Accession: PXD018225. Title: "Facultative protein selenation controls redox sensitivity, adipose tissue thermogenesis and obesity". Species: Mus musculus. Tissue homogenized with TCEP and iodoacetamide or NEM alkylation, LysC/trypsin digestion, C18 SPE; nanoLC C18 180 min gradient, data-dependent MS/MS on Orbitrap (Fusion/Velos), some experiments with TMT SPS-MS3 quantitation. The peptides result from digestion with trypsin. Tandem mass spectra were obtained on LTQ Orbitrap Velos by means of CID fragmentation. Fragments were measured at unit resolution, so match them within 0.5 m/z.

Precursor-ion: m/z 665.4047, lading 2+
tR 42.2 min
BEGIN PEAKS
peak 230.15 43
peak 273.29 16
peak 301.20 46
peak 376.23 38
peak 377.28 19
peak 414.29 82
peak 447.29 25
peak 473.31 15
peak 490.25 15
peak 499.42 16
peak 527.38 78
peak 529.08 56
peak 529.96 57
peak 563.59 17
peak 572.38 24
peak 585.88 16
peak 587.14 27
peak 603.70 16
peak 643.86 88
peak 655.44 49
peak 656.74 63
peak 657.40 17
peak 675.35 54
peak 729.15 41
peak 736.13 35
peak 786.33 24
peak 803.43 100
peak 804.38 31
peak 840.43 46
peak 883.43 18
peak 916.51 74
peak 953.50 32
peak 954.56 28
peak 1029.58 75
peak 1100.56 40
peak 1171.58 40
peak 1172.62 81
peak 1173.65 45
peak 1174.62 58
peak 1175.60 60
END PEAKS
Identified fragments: 376.23 y1; 447.29 y2; 675.35 y3; 803.43 y4; 916.51 y5; 1029.58 y6; 301.20 b1; 414.29 b2; 527.38 b3; 655.44 b4; 883.43 b5; 954.56 b6; 657.40 y3-H2O; 786.33 y4-NH3; 273.29 a1; 499.42 a3; 656.74 precursor-H2O^2; 804.38 y4 M+1
Call: [TMT6plex]-ALIQC[Nethylmaleimide]AK[TMT6plex] (prob. 0.99)
Mods: a TMT 6/10/11-plex tag on the N-terminus, N-ethylmaleimide on C5 and a TMT 6/10/11-plex tag on K7 | Molecular formula: C54[13C]8H106N12[15N]2O15S | Monoisotopic mass: 1328.7892 Da | Explained intensity: 49% | Protein: Vinculin (Vcl, Q64727) | Protein positions: 946-952 | Precursor neutral mass: 1328.795 Da